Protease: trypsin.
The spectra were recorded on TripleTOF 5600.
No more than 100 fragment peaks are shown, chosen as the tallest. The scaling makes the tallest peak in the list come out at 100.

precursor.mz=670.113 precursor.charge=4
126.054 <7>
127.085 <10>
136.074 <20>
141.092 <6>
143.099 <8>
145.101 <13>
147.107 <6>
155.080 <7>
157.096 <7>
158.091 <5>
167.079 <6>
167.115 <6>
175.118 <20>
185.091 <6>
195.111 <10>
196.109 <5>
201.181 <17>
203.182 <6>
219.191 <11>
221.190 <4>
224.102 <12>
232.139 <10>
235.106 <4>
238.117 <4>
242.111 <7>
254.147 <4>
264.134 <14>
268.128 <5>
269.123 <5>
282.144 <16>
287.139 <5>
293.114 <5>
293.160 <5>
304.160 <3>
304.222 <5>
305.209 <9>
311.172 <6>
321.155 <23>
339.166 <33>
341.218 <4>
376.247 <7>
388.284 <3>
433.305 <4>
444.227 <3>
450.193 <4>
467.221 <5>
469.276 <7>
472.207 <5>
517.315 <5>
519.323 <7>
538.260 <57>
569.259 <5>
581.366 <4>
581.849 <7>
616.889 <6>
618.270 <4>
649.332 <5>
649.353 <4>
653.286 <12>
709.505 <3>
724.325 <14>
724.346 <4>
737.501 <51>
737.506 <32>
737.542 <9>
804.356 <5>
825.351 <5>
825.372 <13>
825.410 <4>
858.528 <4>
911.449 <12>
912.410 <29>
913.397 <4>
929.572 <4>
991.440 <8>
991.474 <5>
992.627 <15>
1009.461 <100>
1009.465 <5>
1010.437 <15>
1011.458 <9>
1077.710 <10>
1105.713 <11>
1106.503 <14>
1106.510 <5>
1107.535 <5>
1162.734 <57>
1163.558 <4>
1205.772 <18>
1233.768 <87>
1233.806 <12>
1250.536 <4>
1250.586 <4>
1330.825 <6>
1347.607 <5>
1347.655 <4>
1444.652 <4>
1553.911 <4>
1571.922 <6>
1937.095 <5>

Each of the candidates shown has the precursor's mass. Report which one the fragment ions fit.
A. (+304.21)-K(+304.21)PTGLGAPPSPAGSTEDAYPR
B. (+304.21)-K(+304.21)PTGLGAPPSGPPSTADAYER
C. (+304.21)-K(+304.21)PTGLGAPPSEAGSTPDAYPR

Choose B, (+304.21)-K(+304.21)PTGLGAPPSGPPSTADAYER.

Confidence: 0.99
Peak labels: y9 at 1009.461 | b7 at 1233.768 | y4 at 538.260 | b6 at 1162.734 | PPSG internal at 339.166 | b1 at 737.506 | y8 at 912.410 | immonium Y at 136.074 | y1 at 175.118 | a7 at 1205.772 | PPS internal at 282.144 | b4 at 992.627 | PPS-H2O internal at 264.134 | y6 at 724.325 | y7 at 825.372 | y5 at 653.286 | PSG-H2O internal at 224.102 | b5 at 1105.713 | PP internal at 195.111 | GP-CO internal at 127.085 | tag ion at 305.209 | y9-H2O at 991.440 | GP internal at 155.080 | PS-CO internal at 157.096 | PSG internal at 242.111 | b11 at 1571.922 | PS internal at 185.091 | b8 at 1330.825 | y3 at 467.221 | b15-NH3 at 1937.095 | y10 at 1106.510 | y2-NH3 at 287.139 | y13 at 1347.607 | y1-NH3 at 158.091 | YE internal at 293.114 | y3-NH3 at 450.193 | b11-H2O at 1553.911 | y14 at 1444.652 | AY internal at 235.106 | y12 at 1250.536 | y2 at 304.160 | a1 at 709.505